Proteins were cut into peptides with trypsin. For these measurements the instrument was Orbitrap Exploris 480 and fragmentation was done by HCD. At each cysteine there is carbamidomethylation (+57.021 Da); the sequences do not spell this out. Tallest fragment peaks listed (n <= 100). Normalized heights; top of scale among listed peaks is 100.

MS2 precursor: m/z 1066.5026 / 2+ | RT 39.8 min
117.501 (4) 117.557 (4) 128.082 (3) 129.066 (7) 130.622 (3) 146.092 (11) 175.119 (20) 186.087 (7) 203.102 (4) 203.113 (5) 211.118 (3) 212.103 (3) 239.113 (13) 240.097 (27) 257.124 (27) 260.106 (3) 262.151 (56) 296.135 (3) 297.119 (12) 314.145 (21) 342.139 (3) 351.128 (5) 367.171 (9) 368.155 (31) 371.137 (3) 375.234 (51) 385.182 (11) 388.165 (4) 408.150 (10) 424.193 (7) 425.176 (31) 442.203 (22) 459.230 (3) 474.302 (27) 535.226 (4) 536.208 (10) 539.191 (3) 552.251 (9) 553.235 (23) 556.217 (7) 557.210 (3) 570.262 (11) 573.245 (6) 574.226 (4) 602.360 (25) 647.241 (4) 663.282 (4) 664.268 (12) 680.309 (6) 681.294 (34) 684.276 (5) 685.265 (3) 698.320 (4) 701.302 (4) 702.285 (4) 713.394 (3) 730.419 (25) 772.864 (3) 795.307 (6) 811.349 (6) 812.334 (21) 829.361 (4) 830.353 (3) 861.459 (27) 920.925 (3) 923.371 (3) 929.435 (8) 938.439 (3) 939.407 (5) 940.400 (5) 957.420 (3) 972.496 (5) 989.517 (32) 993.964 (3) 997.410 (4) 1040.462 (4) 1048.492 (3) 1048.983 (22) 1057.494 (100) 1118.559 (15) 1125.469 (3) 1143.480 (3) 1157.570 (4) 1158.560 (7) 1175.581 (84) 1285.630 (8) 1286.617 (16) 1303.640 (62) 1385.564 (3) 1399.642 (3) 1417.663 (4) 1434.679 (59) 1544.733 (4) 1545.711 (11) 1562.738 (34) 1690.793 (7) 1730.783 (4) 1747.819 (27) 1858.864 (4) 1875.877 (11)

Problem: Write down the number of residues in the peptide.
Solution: 18 residues long.

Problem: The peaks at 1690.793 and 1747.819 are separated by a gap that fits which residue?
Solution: Gap: 57.026 | Match: glycine (G) | Residue mass: 57.021

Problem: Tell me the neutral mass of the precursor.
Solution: 2130.991 Da, which is the difference m/z − 1.00728 multiplied by 2.

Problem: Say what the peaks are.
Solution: y1+ = 175.12 | y2+ = 262.15 | y3+ = 375.23 | y4+ = 474.30 | y5+ = 602.36 | y6+ = 730.42 | y7+ = 861.46 | y8+ = 989.52 | y9+ = 1118.56 | y10+ = 1175.58 | y11+ = 1303.64 | y12+ = 1434.68 | y13+ = 1562.74 | y14+ = 1690.79 | y15+ = 1747.82 | y16+ = 1875.88 | y16++ = 938.44 | b2+ = 257.12 | b3+ = 385.18 | b4+ = 442.20 | b5+ = 570.26 | b6+ = 698.32 | b7+ = 829.36 | b8+ = 957.42 | b10+ = 1143.48 | y6-NH3+ = 713.39 | y8-NH3+ = 972.50 | y10-H2O+ = 1157.57 | y10-NH3+ = 1158.56 | y11-H2O+ = 1285.63 | y11-NH3+ = 1286.62 | y12-NH3+ = 1417.66 | y13-H2O+ = 1544.73 | y13-NH3+ = 1545.71 | y13-H2O++ = 772.86 | y15-NH3+ = 1730.78 | y16-NH3+ = 1858.86 | y16-H2O++ = 929.44 | y17-NH3++ = 993.96 | b2-H2O+ = 239.11 | b2-NH3+ = 240.10 | b3-H2O+ = 367.17 | b3-NH3+ = 368.16 | b4-H2O+ = 424.19 | b4-NH3+ = 425.18 | b5-H2O+ = 552.25 | b5-NH3+ = 553.24 | b6-H2O+ = 680.31 | b6-NH3+ = 681.29 | b7-H2O+ = 811.35 | b7-NH3+ = 812.33 | b8-H2O+ = 939.41 | b8-NH3+ = 940.40 | b9-NH3+ = 997.41 | b10-H2O+ = 1125.47 | b12-NH3+ = 1385.56 | precursor-H2O++ = 1057.49 | QG internal = 186.09 | QM internal = 260.11 | QQG internal = 314.15 | QQM internal = 388.17

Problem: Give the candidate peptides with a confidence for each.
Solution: QQQGQQMQGQ(deam)QMQQVISR
Confidence: secure, 99%
Also possible: none close

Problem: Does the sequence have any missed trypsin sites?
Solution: No site was missed.

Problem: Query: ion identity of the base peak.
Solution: The ion precursor-H2O++ gives the peak at m/z 1057.494; it corresponds to the whole peptide after loss of water.

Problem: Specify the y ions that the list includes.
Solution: y1, y2, y3, y4, y5, y6, y7, y8, y9, y10, y11, y12, y13, y14, y15 and y16.

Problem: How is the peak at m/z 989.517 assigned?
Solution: m/z: 989.517 | Ion: y8+ | Description: the last 8 residues (QMQQVISR), charge 1+